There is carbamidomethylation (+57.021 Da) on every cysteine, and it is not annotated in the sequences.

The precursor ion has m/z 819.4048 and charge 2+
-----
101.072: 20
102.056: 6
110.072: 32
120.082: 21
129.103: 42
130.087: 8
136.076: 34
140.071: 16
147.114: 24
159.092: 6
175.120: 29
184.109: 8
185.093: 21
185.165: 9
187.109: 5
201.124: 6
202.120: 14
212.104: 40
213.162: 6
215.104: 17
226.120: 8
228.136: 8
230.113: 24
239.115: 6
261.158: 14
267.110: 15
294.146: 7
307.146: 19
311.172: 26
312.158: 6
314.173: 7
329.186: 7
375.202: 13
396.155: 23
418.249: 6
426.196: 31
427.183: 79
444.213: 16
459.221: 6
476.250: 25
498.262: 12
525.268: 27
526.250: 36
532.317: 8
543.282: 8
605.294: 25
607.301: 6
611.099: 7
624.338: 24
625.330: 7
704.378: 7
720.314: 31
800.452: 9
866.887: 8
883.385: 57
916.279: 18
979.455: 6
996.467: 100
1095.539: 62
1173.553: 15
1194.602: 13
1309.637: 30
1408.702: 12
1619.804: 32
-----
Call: QTVDVVLYDETNNK [very high]
Modifications: none
Theoretical neutral mass: 1636.7944 Da
Precursor error: +0.4 ppm
Intensity explained: 73%
Protein: Argonaute-like protein (Tb10.406.0020, Q389P5)
Position in protein: 502-515
Peaks accounted for: a1 at 101.072; imm. E at 102.056; y1-H2O at 129.103; y1-NH3 at 130.087; imm. Y at 136.076; y1 at 147.114; internal VL-CO at 185.165; internal VD-CO at 187.109; internal TV at 201.124; a2 at 202.120; b2-H2O at 212.104; internal VL at 213.162; internal VD at 215.104; b2 at 230.113; y2 at 261.158; b3-H2O at 311.172; b3-NH3 at 312.158; internal VDV at 314.173; b3 at 329.186; y3 at 375.202; b4-H2O at 426.196; b4-NH3 at 427.183; b4 at 444.213; y4-NH3 at 459.221; y4 at 476.250; b5-H2O at 525.268; b5-NH3 at 526.250; b5 at 543.282; y5 at 605.294; b6-H2O at 624.338; b6-NH3 at 625.330; y6 at 720.314; y7 at 883.385; y8-NH3 at 979.455; y8 at 996.467; y9 at 1095.539; y10 at 1194.602; y11 at 1309.637; y12 at 1408.702

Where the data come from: The analysed material came from Trypanosoma brucei. Proteins were subjected to digestion with trypsin. The instrument in this experiment was Q Exactive. Processing: isotope clusters collapsed and converted to charge 1; other peaks left as measured.